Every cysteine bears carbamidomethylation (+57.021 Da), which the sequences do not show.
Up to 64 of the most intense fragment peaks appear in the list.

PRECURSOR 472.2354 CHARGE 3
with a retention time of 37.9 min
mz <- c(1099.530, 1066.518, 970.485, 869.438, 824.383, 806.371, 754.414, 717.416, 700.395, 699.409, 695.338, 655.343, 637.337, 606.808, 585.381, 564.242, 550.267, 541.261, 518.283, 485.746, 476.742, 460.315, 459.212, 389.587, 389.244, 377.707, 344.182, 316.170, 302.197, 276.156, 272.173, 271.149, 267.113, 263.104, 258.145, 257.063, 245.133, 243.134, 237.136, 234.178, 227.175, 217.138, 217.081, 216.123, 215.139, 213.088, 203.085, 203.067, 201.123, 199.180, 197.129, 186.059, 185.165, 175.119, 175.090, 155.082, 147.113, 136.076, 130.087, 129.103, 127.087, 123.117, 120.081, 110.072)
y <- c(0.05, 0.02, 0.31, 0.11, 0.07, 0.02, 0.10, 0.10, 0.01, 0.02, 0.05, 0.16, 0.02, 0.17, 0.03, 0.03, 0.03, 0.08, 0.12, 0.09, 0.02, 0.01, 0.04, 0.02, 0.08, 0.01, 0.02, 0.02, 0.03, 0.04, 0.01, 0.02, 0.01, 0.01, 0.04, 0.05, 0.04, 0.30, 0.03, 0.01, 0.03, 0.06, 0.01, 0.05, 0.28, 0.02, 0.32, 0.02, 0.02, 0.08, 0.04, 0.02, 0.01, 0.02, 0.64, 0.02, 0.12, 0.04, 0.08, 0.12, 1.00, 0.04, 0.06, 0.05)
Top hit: AMLETDVHELEK (high, 99%)
Modifications: none | Precursor error: +2.4 ppm | Matched intensity: 64% | Protein match: Phosphatidylinositol-3,5-bisphosphate 3-phosphatase MTMR8 (MTMR8, Q96EF0) | Position in protein: 525-536 | Species: Homo sapiens
Fragment ions: 175.090 a2+; 203.085 b2+; 970.485 y8+; 243.134 int. LE; 215.139 int. LE-CO; 606.808 y10++; 655.343 y5+; 518.283 y4+; 129.103 y1-H2O+; 147.113 y1+; 869.438 y7+; 754.414 y6+; 485.746 y8++; 130.087 y1-NH3+; 541.261 y9-H2O++; 389.244 y3+; 217.138 int. ML-CO; 110.072 immonium H; 1099.530 y9+; 459.212 int. LETD; 276.156 y2+; 245.133 int. ML; 258.145 y2-H2O+; 550.267 y9++; 237.136 int. VH; 344.182 int. LET; 476.742 y8-H2O++; 637.337 y5-H2O+; 316.170 b3+; 377.707 y6++; 217.081 int. TD

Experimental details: The biological source of the sample is Homo sapiens. For digestion, trypsin was used. Ions fragmented via HCD.